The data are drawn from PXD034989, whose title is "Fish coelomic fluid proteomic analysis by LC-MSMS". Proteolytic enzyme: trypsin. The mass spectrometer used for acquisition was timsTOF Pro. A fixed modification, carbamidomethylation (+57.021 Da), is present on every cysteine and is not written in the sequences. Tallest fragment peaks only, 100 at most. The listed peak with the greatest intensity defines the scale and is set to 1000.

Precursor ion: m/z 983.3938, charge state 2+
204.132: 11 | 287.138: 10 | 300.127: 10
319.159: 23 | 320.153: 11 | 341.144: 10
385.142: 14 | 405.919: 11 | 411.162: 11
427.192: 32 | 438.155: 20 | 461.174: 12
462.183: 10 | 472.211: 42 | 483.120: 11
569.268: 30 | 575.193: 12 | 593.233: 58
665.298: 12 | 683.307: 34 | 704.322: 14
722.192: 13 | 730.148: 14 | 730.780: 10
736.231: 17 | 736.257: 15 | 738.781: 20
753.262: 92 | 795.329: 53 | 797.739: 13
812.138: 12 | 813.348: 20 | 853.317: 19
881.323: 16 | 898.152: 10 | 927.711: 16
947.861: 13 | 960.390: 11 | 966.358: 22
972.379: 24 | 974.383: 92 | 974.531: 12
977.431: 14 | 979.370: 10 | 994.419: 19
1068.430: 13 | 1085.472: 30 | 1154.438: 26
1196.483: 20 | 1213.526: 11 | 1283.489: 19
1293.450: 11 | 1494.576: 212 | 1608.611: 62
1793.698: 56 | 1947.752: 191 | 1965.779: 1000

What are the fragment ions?
y2+ (204.132), y7+ (881.323), y8+ (994.419), y9+ (1154.438), y10+ (1283.489), y12+ (1494.576), y13+ (1608.611), y15+ (1793.698), y16++ (947.861), b5+ (472.211), b6+ (569.268), b7+ (683.307), b9+ (972.379), b10+ (1085.472), y4-NH3+ (461.174), y12-H2O++ (738.781), y14-NH3++ (853.317), b4-NH3+ (341.144), b7-H2O+ (665.298), b8-NH3+ (795.329), b10-NH3+ (1068.430), b11-H2O+ (1196.483), precursor-H2O++ (974.383), precursor+ (1965.779)

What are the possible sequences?
ATANNPNECLECNCNGK (99%)

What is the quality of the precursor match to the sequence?
The theoretical m/z is 983.3960, which gives an error of -2.3 ppm.